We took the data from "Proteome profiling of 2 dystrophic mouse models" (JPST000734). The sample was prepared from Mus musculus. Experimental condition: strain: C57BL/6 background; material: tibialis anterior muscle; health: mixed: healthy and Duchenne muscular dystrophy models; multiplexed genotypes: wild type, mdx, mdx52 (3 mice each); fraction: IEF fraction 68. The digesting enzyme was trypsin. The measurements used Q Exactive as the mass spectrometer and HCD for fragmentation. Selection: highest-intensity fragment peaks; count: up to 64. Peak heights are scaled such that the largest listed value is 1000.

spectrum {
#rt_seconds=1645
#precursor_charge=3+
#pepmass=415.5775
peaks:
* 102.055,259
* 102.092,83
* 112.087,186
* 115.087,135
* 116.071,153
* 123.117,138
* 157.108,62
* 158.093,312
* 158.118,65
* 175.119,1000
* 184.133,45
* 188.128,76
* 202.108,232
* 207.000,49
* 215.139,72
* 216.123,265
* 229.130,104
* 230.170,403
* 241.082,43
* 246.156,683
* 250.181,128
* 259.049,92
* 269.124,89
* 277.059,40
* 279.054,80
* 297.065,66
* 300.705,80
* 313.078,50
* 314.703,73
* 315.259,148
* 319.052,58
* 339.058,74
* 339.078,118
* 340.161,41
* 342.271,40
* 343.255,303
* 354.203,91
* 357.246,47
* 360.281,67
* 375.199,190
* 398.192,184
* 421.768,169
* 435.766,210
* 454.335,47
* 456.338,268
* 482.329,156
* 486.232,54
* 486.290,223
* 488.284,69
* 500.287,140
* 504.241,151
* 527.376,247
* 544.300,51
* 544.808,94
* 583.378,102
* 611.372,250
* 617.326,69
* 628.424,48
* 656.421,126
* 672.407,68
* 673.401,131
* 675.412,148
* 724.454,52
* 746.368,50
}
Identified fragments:
ion	m/z
y1	175.119
y2	246.156
y3	375.199
y4	504.241
y5	617.326
y6	746.368
b1	343.255
b2++	250.181
b3++	314.703
b5++	435.766
b6++	500.287
y1-H2O	157.108
y1-NH3	158.093
y2-NH3	229.130
y4-H2O	486.232
b2-NH3	482.329
b3-NH3	611.372
b4-NH3	724.454
a1	315.259
imm E	102.055
imm R-NH3	112.087
intact tag	230.170
Leading candidate: (tmt)-LRELEEAR
Posterior probability: 0.99
Intensity explained: 53%
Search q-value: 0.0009
Protein match: Coiled-coil domain-containing protein 102A (Ccdc102a, Q3TMW1)
Taxon: Mus musculus
Neutral mass: 1243.711 Da
Stretches of unproven order: none